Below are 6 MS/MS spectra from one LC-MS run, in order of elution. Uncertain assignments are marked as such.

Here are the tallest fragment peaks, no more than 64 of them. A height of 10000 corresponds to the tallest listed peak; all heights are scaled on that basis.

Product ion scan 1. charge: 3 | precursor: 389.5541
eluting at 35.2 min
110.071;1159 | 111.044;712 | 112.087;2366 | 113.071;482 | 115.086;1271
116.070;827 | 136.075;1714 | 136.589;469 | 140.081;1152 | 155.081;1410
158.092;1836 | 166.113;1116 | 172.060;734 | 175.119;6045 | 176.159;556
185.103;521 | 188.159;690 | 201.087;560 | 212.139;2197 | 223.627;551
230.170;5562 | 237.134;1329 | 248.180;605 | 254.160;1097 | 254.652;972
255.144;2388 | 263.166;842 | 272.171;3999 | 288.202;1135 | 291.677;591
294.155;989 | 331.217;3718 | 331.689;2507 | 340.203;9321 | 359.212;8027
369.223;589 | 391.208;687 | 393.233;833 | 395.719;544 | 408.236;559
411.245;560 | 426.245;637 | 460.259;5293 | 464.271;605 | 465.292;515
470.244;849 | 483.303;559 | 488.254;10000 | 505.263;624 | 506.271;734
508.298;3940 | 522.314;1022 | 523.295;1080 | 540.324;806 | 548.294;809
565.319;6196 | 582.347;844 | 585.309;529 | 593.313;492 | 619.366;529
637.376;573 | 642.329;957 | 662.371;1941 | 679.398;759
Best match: (+229.16)-EEPGPRPR [firm, 99%]
Molecular formula: C47[13C]4H84N15[15N]O15; Monoisotopic mass: 1165.6407 Da; Bonds covered: 6 of 7; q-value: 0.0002
Identified fragments:
ion	m/z
imm(R-NH3)	112.087
y2 2+	136.589
internal PG	155.081
y1-NH3	158.092
y1	175.119
intact tag	230.170
y2-H2O	254.160
y4-NH3 2+	254.652
y2-NH3	255.144
y4 2+	263.166
y2	272.171
y5 2+	291.677
a1	331.217
y6-NH3 2+	331.689
y6 2+	340.203
b1	359.212
y7-H2O 2+	395.719
internal PGPR	408.236
y3-NH3	411.245
a2	460.259
b2-H2O	470.244
b2	488.254
y4-NH3	508.298
y5-NH3	565.319
y5	582.347
b3	585.309
b4	642.329
y6-NH3	662.371
y6	679.398

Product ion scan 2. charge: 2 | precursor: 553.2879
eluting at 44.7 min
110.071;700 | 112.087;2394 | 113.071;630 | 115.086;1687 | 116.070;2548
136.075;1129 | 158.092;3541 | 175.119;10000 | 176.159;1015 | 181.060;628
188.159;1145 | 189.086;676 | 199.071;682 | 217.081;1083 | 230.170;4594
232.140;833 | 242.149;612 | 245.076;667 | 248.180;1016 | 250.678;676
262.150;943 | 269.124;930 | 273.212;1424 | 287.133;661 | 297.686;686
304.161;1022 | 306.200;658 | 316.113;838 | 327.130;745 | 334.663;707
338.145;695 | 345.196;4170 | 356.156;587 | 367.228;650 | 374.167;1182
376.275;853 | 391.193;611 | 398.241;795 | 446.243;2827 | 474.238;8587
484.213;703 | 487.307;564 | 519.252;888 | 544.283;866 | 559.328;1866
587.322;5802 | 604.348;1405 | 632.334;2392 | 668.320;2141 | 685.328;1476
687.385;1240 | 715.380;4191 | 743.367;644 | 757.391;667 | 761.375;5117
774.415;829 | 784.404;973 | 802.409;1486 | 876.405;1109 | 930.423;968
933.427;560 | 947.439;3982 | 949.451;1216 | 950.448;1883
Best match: (+229.16)-DELQSER [firm, 99%]
Molecular formula: C42[13C]4H77N12[15N]O18; Monoisotopic mass: 1104.5614 Da; Bonds covered: 6 of 6; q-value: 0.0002
Identified fragments:
ion	m/z
imm(R-NH3)	112.087
y1-NH3	158.092
y1	175.119
internal SE-CO	189.086
internal SE-H2O	199.071
internal SE	217.081
intact tag	230.170
internal LQ	242.149
y2-NH3	287.133
y2	304.161
b1	345.196
y3-NH3	374.167
y3	391.193
a2	446.243
b2	474.238
y4	519.252
parent-H2O 2+	544.283
a3	559.328
b3	587.322
y5	632.334
a4	687.385
b4	715.380
y6-H2O	743.367
y6	761.375
a5	774.415
b5-H2O	784.404
b5	802.409

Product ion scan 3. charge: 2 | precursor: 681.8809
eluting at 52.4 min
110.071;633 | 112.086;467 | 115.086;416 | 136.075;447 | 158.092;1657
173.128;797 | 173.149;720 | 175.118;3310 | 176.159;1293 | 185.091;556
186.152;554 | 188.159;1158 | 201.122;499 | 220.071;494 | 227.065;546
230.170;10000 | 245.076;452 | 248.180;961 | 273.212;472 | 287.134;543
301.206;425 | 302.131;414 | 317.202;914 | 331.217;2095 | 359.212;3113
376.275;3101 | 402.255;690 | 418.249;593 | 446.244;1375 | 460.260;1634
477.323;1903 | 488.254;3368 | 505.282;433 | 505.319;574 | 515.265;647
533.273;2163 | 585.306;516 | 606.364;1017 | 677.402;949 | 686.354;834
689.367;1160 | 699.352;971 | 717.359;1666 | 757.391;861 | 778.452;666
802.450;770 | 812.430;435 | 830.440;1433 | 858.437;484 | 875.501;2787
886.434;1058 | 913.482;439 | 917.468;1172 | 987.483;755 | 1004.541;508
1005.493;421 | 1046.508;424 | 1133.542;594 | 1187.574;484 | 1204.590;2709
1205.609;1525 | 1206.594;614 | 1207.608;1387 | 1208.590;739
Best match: (+229.16)-EEPTAETK(+229.16) [firm, 99%]
Molecular formula: C53[13C]8H101N11[15N]2O21; Monoisotopic mass: 1361.7444 Da; Bonds covered: 7 of 7; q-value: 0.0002
Identified fragments:
ion	m/z
intact tag	230.170
internal TAE	302.131
a1	331.217
b1	359.212
y1	376.275
a2	460.260
y2	477.323
b2	488.254
b3	585.306
y3	606.364
y4	677.402
b4	686.354
b5	757.391
y5	778.452
a6	858.437
y6	875.501
b6	886.434
b7	987.483
y7	1004.541

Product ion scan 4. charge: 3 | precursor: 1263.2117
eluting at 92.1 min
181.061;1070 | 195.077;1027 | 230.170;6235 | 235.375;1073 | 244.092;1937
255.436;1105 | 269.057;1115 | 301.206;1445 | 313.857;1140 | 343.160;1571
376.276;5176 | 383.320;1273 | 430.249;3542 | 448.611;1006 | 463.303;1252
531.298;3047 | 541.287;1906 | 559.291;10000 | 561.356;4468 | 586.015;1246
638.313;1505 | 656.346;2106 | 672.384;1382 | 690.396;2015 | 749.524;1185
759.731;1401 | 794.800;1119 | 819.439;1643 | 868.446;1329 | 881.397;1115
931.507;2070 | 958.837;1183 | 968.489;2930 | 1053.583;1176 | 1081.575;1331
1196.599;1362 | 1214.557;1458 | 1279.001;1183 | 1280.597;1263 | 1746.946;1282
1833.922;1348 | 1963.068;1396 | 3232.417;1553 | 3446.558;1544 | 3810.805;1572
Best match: (+229.16)-AEEPPSQLDQDTQVQDMDEGS(+79.97)DDEEEGQK(+229.16) [tentative, 50%] / (+229.16)-AEEPPSQLDQDT(+79.97)QVQDMDEGSDDEEEGQK(+229.16) [tentative, 40%]
The doubt is over which residue is modified.
Identified fragments for the first candidate:
ion	m/z
intact tag	230.170
internal DQ	244.092
b1	301.206
internal VQD	343.160
y1	376.276
b2	430.249
a3	531.298
b3-H2O	541.287
b3	559.291
y3	561.356
internal PPSQLD	638.313
b4	656.346
y4-H2O	672.384
y4	690.396
y5	819.439
b7	968.489
a8	1053.583
b8	1081.575
b9	1196.599

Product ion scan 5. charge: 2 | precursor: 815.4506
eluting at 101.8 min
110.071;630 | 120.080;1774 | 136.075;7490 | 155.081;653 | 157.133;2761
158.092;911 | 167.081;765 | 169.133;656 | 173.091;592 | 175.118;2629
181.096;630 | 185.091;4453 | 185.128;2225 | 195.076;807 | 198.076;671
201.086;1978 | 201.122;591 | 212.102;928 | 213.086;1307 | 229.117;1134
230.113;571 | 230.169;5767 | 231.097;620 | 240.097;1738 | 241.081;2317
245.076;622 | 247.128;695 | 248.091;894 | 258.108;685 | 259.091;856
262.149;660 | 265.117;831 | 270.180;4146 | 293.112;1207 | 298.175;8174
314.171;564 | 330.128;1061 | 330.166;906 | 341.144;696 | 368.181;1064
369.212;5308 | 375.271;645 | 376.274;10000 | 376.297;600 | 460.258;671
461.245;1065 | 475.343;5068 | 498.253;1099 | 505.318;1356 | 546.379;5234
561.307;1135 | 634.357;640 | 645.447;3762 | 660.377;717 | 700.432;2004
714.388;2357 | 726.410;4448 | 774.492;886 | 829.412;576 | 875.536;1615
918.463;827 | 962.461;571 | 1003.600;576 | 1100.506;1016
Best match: (+42.01)-AALAEEQTEVAVK(+229.16) [firm, 99%]
Molecular formula: C68[13C]4H121N16[15N]O25; Monoisotopic mass: 1628.8824 Da; Bonds covered: 11 of 12; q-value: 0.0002
Identified fragments:
ion	m/z
internal AL-CO	157.133
b2-H2O	167.081
internal AE-CO	173.091
b2	185.091
internal AL	185.128
internal AE	201.086
internal EV-CO	201.122
internal QT-H2O	212.102
internal TE-H2O	213.086
internal EV	229.117
internal QT	230.113
intact tag	230.169
internal TE	231.097
internal EQ-H2O	240.097
internal EE-H2O	241.081
internal EQ	258.108
internal EE	259.091
a3	270.180
b3	298.175
internal LAE	314.171
internal AEE	330.128
internal TEV	330.166
b4	369.212
y1	376.274
y2	475.343
b5	498.253
y3	546.379
y4	645.447
y5	774.492
y6	875.536
y7	1003.600

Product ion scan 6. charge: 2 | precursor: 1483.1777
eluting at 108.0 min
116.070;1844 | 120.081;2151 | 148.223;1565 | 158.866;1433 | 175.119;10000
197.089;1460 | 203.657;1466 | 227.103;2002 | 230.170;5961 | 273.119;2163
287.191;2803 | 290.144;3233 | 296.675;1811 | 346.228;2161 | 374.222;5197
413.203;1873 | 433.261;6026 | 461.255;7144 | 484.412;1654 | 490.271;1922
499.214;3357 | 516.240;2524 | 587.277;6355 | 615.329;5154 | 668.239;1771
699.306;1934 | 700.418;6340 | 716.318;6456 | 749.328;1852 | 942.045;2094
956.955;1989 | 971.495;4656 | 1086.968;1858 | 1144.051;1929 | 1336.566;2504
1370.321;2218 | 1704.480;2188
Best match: (+229.16)-GSSPGIQDTLEAEDGAFETDEAPEDR [good, 90%]
Molecular formula: C120[13C]4H190N31[15N]O52; Monoisotopic mass: 2964.3311 Da; Bonds covered: 11 of 25; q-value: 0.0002
Identified fragments:
ion	m/z
imm(F)	120.081
y1	175.119
internal PE	227.103
intact tag	230.170
y2-NH3	273.119
b1	287.191
y2	290.144
a2	346.228
b2	374.222
a3	433.261
b3	461.255
y4-NH3	499.214
y4	516.240
y5	587.277
b5	615.329
y6	716.318
b8	971.495
y12	1336.566

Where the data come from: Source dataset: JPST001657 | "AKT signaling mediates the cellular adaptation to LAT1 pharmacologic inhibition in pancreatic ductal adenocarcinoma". The sample material stems from Homo sapiens. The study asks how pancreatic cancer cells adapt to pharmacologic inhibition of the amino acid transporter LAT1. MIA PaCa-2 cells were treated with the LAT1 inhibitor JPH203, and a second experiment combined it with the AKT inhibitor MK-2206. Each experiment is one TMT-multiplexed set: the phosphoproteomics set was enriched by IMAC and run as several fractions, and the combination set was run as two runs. Cell lysates digested, labelled with tandem mass tags, phosphopeptides enriched by immobilized metal affinity chromatography (stepwise elution fractions); LC-MS/MS on a Q Exactive with MS2-based TMT quantitation. Experimental condition: strain: MIA PaCa-2; material: cells. Protease for the digest: trypsin. Acquisition was done on Q Exactive.